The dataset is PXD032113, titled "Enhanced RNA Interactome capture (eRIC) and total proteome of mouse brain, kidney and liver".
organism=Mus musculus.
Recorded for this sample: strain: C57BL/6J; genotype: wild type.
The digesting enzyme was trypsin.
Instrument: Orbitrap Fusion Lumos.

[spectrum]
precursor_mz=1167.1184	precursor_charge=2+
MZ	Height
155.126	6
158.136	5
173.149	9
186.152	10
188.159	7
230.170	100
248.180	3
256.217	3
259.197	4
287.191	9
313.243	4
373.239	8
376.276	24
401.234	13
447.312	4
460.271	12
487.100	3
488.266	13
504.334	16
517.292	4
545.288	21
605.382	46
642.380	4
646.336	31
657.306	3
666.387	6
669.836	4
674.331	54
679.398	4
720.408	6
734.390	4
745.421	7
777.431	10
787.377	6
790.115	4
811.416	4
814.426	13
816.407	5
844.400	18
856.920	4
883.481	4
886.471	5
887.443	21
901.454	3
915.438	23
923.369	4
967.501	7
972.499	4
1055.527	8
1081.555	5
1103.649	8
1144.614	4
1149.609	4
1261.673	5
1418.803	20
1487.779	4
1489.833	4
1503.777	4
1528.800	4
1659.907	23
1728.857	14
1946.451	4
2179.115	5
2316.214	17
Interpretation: (tmt)-GNSGEP(ox)GAP(ox)GNK(tmt)GDTGAK(tmt) - 75%
Ion assignments: 230.170 tag ion | 674.331 b5 | 605.382 y4 | 646.336 a5 | 376.276 y1 | 1659.907 y13 | 915.438 b8 | 887.443 a8 | 545.288 b4 | 1418.803 y10 | 844.400 b7 | 504.334 y3 | 1728.857 b14 | 814.426 internal P(ox)GNK(tmt)GD | 488.266 b3 | 401.234 b2 | 460.271 a3 | 777.431 y6 | 287.191 b1 | 373.239 a2 | 745.421 y11++ | 787.377 b6 | 720.408 y5 | 816.407 a7 | 886.471 y14-NH3++ | 642.380 internal P(ox)GNK(tmt) | 517.292 a4 | 259.197 a1 | 447.312 y2 | 1489.833 y11 | 657.306 b5-NH3